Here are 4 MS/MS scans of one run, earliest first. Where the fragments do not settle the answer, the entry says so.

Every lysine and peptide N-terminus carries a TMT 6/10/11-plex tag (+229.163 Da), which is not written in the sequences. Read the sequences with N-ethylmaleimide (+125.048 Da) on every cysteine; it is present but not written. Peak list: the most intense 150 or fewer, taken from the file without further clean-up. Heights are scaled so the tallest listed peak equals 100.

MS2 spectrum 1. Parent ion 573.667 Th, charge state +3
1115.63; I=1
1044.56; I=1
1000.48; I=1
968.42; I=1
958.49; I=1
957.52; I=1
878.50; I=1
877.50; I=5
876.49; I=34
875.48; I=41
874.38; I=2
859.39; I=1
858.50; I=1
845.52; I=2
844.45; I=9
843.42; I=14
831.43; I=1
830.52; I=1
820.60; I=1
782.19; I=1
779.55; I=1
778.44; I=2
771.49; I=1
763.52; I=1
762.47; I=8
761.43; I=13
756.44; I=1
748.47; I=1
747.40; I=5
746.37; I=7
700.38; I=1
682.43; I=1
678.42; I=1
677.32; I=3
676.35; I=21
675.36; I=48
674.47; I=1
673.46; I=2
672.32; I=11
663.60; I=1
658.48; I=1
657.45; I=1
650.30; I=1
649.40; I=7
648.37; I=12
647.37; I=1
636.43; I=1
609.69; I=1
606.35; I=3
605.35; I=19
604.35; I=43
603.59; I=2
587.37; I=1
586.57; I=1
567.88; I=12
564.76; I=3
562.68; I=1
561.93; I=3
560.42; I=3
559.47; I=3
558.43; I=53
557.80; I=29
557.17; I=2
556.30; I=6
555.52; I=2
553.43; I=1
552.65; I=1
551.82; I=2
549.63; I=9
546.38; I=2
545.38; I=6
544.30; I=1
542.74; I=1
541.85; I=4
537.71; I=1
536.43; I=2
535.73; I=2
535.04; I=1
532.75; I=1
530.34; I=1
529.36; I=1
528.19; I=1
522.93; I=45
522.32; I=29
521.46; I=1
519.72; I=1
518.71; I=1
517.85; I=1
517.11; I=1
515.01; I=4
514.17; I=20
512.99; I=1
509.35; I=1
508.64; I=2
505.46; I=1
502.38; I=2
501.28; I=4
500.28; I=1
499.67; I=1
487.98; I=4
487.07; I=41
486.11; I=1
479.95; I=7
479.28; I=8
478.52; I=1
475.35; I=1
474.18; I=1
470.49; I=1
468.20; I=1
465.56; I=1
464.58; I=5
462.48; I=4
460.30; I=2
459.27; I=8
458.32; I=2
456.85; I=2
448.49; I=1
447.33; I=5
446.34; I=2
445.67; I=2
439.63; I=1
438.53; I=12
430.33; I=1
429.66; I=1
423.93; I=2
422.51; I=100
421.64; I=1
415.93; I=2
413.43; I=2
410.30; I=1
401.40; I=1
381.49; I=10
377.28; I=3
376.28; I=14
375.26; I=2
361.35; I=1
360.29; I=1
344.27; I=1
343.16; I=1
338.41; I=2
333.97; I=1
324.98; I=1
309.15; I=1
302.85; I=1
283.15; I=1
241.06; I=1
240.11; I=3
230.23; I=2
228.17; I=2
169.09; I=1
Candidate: ATVFLNPAACK picked at isotope +1 - high, 99%
Mods: only the fixed ones | Chemical formula: C73[13C]8H130N16[15N]2O20S | Bonds covered: 8 of 10 | Order taken from the database: A1-V3
Peak annotations: [(376.28, "y1 +K"), (604.35, "y2 +C"), (675.36, "y3 +A"), (746.37, "y4 +A"), (843.42, "y5 +P"), (422.51, "y5++"), (479.28, "y6++ +N"), (535.73, "y7++ +L"), (501.28, "b3 +ATV"), (648.37, "b4 +F"), (761.43, "b5 +L"), (381.49, "b5++"), (875.48, "b6 +N"), (438.53, "b6++"), (487.07, "b7++ +P"), (522.32, "b8++ +A"), (557.80, "b9++ +A"), (672.32, "b10++ +C"), (377.28, "y1 13C"), (605.35, "y2 13C"), (649.40, "b4 13C"), (676.35, "y3 13C"), (762.47, "b5 13C"), (844.45, "y5 13C")]

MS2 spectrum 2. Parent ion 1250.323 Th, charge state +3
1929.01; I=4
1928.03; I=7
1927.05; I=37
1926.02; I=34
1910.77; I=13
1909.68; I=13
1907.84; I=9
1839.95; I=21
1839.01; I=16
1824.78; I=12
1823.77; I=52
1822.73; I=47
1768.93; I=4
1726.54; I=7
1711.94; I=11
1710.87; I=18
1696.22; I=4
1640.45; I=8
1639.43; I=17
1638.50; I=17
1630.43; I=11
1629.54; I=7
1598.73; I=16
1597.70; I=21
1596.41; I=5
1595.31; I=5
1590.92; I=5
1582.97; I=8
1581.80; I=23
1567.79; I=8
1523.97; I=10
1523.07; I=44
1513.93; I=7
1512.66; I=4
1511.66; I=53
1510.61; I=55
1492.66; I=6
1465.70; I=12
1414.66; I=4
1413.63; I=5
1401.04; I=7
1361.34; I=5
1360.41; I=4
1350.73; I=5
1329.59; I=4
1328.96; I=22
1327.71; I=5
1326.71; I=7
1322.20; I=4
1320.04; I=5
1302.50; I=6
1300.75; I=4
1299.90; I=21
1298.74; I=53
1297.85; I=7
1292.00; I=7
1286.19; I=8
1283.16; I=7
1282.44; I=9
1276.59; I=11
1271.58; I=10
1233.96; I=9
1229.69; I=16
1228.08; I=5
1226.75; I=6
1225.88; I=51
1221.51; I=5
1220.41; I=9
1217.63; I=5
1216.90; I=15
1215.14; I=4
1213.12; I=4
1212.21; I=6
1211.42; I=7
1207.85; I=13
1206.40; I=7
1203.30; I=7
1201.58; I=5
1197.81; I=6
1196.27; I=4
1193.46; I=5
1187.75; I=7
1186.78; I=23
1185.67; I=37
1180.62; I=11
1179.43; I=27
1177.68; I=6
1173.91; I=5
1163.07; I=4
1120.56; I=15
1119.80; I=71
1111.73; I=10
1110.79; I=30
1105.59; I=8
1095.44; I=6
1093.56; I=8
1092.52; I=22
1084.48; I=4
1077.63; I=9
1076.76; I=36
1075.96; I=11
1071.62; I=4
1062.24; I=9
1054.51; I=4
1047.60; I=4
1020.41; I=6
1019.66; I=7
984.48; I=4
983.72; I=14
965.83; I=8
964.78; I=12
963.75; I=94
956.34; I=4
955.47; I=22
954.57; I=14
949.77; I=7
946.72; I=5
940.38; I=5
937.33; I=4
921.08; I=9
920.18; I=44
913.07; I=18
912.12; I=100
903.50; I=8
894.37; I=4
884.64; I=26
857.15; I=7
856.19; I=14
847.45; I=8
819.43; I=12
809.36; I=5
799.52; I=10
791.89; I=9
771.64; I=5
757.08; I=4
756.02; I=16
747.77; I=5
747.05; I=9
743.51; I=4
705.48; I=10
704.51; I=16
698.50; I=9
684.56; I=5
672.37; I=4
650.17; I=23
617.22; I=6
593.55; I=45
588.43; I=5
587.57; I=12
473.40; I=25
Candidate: KPSLVSDLPWEGASPQSPSFSGSEDSGSPK picked at isotope +1 - fairly high, 95%
Mods: only the fixed ones | Chemical formula: C157[13C]12H262N37[15N]3O55 | Bonds covered: 20 of 29 | Order taken from the database: K1-P2, L4-V5, S6-D7, G12-A13, P15-Q16, G22-E24, G27-S28, P29-K30
Peak annotations: [(473.40, "y2 +PK"), (617.22, "y4 +GS"), (704.51, "y5 +S"), (819.43, "y6 +D"), (1092.52, "y9 +GSE"), (1179.43, "y10 +S"), (1326.71, "y11 +F"), (1413.63, "y12 +S"), (1510.61, "y13 +P"), (756.02, "y13++"), (1597.70, "y14 +S"), (799.52, "y14++"), (1822.73, "y16 +PQ"), (912.12, "y16++"), (1909.68, "y17 +S"), (955.47, "y17++"), (1019.66, "y19++ +GA"), (1225.88, "y22++ +PWE"), (1282.44, "y23++ +L"), (684.56, "b2 +KP"), (771.64, "b3 +S"), (983.72, "b5 +LV"), (1185.67, "b7 +SD"), (593.55, "b7++"), (1298.74, "b8 +L"), (650.17, "b8++"), (698.50, "b9++ +P"), (1581.80, "b10 +W"), (1710.87, "b11 +E"), (856.19, "b11++"), (1839.01, "b13 +GA"), (920.18, "b13++"), (1926.02, "b14 +S"), (963.75, "b14++"), (1075.96, "b16++ +PQ"), (1119.80, "b17++ +S"), (1328.96, "b21++"), (1465.70, "b24++ +GSE"), (1523.07, "b25++ +D"), (1638.50, "b28++ +SGS"), (1492.66, "y13-H2O"), (1110.79, "b17-H2O++"), (743.51, "a3"), (884.64, "b4 or b12++"), (705.48, "y5 13C"), (1093.56, "y9 13C"), (1180.62, "y10 13C"), (1186.78, "b7 13C"), (1299.90, "b8 13C"), (1327.71, "y11 13C"), (1414.66, "y12 13C"), (1511.66, "y13 13C"), (1582.97, "b10 13C"), (1598.73, "y14 13C"), (1711.94, "b11 13C"), (1823.77, "y16 13C"), (1839.95, "b13 13C"), (1910.77, "y17 13C"), (1927.05, "b14 13C")]

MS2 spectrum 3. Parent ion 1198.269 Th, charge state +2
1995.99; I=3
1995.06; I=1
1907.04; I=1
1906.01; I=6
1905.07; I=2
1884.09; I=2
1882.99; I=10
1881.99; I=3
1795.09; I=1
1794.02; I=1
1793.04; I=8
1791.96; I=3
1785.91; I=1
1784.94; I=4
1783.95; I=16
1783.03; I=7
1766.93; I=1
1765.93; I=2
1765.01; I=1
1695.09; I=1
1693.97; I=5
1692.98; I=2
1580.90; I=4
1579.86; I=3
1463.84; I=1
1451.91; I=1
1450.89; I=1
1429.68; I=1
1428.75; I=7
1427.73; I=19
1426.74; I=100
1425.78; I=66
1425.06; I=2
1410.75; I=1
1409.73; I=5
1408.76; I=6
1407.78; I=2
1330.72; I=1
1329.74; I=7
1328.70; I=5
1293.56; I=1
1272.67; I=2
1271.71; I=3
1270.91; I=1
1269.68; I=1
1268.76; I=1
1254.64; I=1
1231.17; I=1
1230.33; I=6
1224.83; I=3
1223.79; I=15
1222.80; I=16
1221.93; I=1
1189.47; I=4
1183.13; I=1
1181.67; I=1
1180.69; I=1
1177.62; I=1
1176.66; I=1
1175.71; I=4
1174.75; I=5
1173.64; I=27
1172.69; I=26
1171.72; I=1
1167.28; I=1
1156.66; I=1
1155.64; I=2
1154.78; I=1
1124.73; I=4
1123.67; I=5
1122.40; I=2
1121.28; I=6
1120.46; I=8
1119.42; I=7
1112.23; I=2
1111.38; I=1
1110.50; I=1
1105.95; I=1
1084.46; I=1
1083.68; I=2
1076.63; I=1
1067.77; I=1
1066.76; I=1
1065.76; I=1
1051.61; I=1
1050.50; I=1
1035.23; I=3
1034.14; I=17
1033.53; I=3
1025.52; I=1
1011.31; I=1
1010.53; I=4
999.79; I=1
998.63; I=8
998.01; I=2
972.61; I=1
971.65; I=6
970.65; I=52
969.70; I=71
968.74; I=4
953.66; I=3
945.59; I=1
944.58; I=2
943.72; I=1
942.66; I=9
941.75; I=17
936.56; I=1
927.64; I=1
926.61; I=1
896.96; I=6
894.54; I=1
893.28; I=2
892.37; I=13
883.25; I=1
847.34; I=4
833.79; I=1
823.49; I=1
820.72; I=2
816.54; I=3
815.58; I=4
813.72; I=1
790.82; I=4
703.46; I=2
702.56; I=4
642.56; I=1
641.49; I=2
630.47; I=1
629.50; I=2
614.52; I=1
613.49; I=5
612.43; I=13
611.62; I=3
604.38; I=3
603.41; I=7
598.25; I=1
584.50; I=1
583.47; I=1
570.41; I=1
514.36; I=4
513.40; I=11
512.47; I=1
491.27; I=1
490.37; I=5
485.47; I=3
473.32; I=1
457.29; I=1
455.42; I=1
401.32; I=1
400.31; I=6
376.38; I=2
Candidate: VAIVKPGVPMEIVLNK picked at isotope +1 - high, 99%
Mods: only the fixed ones | Chemical formula: C103[13C]12H199N22[15N]3O26S | Bonds covered: 13 of 15 | Order taken from the database: P9-E11
Peak annotations: [(376.38, "y1 +K"), (490.37, "y2 +N"), (603.41, "y3 +L"), (702.56, "y4 +V"), (815.58, "y5 +I"), (1172.69, "y8 +PME"), (1271.71, "y9 +V"), (1328.70, "y10 +G"), (1425.78, "y11 +P"), (1783.03, "y12 +K"), (892.37, "y12++"), (1034.14, "y15++ +AIV"), (400.31, "b2 +VA"), (513.40, "b3 +I"), (612.43, "b4 +V"), (969.70, "b5 +K"), (1123.67, "b7 +PG"), (1222.80, "b8 +V"), (1579.86, "b11 +PME"), (1692.98, "b12 +I"), (1408.76, "y11-NH3"), (485.47, "a3"), (941.75, "y13++ or a5"), (401.32, "b2 13C"), (491.27, "y2 13C"), (514.36, "b3 13C"), (604.38, "y3 13C"), (613.49, "b4 13C"), (703.46, "y4 13C"), (970.65, "b5 13C"), (1124.73, "b7 13C"), (1272.67, "y9 13C"), (1409.73, "y11-NH3 13C")]

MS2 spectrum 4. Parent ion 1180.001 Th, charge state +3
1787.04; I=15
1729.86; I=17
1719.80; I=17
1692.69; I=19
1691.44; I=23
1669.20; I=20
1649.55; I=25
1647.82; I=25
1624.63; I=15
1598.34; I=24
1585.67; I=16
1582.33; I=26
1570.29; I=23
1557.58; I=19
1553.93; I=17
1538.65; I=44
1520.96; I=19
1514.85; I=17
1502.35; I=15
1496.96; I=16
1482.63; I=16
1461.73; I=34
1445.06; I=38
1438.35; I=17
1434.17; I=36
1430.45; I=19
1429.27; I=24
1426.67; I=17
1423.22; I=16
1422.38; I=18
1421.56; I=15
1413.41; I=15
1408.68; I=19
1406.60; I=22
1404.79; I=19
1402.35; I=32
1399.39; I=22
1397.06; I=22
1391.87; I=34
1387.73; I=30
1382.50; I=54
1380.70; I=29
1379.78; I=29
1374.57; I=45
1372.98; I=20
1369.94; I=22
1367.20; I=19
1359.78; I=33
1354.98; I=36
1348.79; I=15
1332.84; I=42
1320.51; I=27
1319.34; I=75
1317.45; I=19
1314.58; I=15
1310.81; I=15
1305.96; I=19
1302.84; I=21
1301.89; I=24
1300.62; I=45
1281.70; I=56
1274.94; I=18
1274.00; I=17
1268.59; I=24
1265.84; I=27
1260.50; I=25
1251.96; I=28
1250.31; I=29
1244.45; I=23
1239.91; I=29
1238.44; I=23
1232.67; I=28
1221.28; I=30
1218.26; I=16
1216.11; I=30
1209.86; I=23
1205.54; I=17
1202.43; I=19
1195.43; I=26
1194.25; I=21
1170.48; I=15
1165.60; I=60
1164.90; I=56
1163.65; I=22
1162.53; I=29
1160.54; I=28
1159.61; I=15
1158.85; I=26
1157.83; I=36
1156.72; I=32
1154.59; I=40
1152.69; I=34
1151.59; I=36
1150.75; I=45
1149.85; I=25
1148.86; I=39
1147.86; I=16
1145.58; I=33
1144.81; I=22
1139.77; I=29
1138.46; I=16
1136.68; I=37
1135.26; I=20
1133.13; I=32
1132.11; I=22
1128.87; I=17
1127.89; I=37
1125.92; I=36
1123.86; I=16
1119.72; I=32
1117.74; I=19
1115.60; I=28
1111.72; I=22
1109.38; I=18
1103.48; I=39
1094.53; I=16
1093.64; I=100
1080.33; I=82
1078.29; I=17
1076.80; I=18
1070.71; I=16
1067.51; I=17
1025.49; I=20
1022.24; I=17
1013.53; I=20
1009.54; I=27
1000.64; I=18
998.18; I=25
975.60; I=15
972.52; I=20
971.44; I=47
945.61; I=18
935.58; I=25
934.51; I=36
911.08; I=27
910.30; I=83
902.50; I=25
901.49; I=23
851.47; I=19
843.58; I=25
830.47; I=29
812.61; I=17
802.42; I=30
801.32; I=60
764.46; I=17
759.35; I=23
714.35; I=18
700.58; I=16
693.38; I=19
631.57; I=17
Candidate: LESLSAATTFEPLEPVKDTDIQGFLK picked at isotope +1 - low, 40%; else LESLSAATTFEPLEPVKDTDIQ[+0.9840]GFLK - low, 40%
Peak annotations (top candidate): [(693.38, "y4"), (934.51, "y6 +IQ"), (1150.75, "y8 +TD"), (759.35, "b5"), (830.47, "b6 +A"), (901.49, "b7 +A"), (1103.48, "b9 +TT"), (1379.78, "b11 +FE"), (1136.68, "b17++"), (1194.25, "b18++ +D"), (935.58, "y6 13C"), (1151.59, "y8 13C"), (1380.70, "b11 13C")]

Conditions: Taxonomy: Mus musculus. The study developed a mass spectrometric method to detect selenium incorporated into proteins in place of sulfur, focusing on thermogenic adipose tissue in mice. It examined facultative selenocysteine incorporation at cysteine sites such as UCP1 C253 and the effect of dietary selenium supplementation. Proteolytic enzyme: trypsin. Fragment spectra were generated by CID and measured on LTQ Orbitrap Velos. Fragment tolerance: 0.5 m/z.